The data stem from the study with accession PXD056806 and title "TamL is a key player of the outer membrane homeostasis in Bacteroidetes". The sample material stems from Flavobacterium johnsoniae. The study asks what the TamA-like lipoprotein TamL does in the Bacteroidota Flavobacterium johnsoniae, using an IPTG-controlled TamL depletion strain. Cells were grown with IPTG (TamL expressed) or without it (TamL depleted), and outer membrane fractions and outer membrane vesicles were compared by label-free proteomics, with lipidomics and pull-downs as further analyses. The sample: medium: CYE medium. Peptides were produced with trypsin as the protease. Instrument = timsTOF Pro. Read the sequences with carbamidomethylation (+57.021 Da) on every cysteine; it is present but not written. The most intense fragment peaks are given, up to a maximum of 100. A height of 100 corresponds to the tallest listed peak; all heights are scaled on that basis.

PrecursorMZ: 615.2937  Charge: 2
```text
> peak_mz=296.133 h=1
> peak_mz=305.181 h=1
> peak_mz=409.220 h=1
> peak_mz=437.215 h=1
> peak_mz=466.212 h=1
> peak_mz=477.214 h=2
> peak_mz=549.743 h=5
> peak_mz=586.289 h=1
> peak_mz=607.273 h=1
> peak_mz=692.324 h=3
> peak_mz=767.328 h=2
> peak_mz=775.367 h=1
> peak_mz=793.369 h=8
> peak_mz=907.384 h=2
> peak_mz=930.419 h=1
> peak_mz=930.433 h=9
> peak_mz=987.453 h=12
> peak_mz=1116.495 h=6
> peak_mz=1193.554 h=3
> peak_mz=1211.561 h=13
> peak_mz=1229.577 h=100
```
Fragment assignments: prec = 1229.577 | y10 = 987.453 | y9 = 930.433 | y8 = 793.369 | y11 = 1116.495 | y11-18(2+) = 549.743 | y7 = 692.324 | b7 = 767.328 | b9-18 = 907.384 | a4 = 409.220 | b4 = 437.215 | y8-18 = 775.367 | GHT internal = 296.133 | y3 = 305.181
Potential peptides: {"IEGHTDNTGSAK": 0.99}
PTMs: none; Molecular formula: C49H80N16O21; Error: +3.6 ppm; Protein's organism: Flavobacterium johnsoniae; Neutral mass: 1228.573 Da; Termini: one end was not made by the enzyme; Residues whose order the peaks leave open: D6-N7, T8-G9, S10-K12